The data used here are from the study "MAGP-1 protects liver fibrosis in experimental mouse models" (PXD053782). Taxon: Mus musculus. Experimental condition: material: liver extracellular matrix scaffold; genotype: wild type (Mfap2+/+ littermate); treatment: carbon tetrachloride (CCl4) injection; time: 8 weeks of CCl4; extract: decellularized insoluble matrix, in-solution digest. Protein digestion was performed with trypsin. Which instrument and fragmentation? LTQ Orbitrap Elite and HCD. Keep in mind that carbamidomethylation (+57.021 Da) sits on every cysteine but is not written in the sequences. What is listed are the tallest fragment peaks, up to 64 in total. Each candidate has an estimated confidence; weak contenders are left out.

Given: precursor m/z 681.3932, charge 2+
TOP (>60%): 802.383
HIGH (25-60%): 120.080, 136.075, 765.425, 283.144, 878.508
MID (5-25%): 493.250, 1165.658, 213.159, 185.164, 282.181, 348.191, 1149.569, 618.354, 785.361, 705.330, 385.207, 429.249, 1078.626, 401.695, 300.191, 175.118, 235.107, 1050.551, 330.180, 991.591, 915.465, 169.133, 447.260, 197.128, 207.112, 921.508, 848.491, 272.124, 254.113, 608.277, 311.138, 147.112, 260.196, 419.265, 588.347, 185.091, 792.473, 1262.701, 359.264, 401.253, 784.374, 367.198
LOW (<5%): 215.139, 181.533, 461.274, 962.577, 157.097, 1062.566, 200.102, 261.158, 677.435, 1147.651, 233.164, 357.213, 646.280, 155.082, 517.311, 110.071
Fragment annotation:
120.080: Imm-F
169.133: a2
175.118: y1
197.128: b2
254.113: PSS-18 internal
272.124: PSS internal
385.207: PSSL internal
461.274: SLIF internal
517.311: y4
618.354: y5
765.425: y6
878.508: y7
991.591: y8
1078.626: y9
1147.651: y10-18
1165.658: y10
1262.701: y11
Matches:
#1 VPSSLIFTIQTR, 0.99
Mass error: +0.3 ppm
Bond coverage: 9 of 11
Protein match: 2'-5'-oligoadenylate synthase-like protein 1 (Oasl1, Q8VI94)
Protein positions: 132-143
Taxon: Mus musculus
Likely co-fragmented peptide: VLSFIPPDGNFR [z=2] - b2 213.159, b3 300.191, b4 447.260, y4 493.250, y5 608.277, y6 705.330, y7 802.383, y8 915.465, y10 1149.569